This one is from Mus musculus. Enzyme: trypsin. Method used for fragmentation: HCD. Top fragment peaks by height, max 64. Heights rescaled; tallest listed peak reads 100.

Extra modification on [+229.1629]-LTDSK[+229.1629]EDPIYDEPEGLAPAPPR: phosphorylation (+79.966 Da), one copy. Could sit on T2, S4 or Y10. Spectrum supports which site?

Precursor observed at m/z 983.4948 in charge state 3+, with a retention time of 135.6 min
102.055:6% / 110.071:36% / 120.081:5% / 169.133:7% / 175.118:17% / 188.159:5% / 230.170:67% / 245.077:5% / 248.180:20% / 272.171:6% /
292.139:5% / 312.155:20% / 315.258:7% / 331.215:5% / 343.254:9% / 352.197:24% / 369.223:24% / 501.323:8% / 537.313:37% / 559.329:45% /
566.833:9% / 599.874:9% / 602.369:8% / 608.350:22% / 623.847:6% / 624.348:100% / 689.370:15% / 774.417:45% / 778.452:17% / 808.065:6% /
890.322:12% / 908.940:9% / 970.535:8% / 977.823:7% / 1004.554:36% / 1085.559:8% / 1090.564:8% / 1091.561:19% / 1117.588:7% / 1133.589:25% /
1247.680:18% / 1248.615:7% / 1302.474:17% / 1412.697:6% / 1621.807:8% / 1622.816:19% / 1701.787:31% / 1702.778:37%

The site is Y10: [+229.1629]-LTDSK[+229.1629]EDPIY[+79.9663]DEPEGLAPAPPR. A modification at Y10 accounts for b7++ at 624.348, b7 at 1247.680 and y15 at 1701.787, whereas one at S4 does not. Localization to Y10 is in line with b3 at 559.329, b7++ at 624.348 and y15 at 1701.787; localization to T2 is not.

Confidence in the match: 99%
Peak labels: imm E = 102.06, y1 = 175.12, whole tag = 230.17, internal ED = 245.08, y2 = 272.17, a1 = 315.26, b1 = 343.25, y3-NH3 = 352.20, y3 = 369.22, y5 = 537.31, b3 = 559.33, b6++ = 566.83, y6 = 608.35, b7++ = 624.35, internal DSK[+229.1629]E = 689.37, y8 = 778.45, p-NH3+++ = 977.82, y10 = 1004.55, y11 = 1133.59, b7 = 1247.68, y12 = 1248.62, y15 = 1701.79, y15 iso1 = 1702.78